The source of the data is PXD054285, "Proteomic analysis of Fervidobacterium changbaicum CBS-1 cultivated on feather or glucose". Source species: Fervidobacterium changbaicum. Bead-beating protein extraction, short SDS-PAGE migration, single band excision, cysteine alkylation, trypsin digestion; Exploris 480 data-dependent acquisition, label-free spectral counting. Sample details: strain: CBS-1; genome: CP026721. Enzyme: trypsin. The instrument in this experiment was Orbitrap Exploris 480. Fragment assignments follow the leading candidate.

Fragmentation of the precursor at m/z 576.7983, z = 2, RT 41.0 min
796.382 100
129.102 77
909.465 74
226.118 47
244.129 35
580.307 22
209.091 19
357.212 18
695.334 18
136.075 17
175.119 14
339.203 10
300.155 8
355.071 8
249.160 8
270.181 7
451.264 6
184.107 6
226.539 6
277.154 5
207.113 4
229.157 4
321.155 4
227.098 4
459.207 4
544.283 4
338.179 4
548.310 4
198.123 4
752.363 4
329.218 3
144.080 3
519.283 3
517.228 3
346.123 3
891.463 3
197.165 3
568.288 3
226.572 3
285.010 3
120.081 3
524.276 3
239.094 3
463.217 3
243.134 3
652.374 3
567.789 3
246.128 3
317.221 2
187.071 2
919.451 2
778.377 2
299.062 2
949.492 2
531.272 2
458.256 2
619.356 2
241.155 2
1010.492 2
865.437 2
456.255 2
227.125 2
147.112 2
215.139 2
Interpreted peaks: 175.119 y1 +R | 338.179 y2 +Y | 451.264 y3 +I | 580.307 y4 +E | 695.334 y5 +D | 796.382 y6 +T | 909.465 y7 +I | 519.283 y8(2+) +K | 244.129 b2 +DK | 357.212 b3 +I | 458.256 b4 +T | 321.155 y2-NH3 | 778.377 y6-H2O | 891.463 y7-H2O | 226.118 b2-H2O | 339.203 b3-H2O | 329.218 a3 | 567.789 p-H2O(2+) | 568.288 p-NH3(2+) | 215.139 int(IT) | 243.134 int(EI) | 249.160 int(IY-CO) | 277.154 int(IY) | 346.123 int(TDE) | 459.207 int(ITDE) | 136.075 immonium Y
Candidate: DKITDEIYR (0.99)
PTMs: none | Formula: C50H81N13O18 | Theoretical neutral mass: 1151.5823 Da | Error: -0.2 ppm | Matched intensity: 65% | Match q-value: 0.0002 | From protein: Aldo/keto reductase (CBS1_02535, A0ABX5QQV1) | Position in protein: 303-311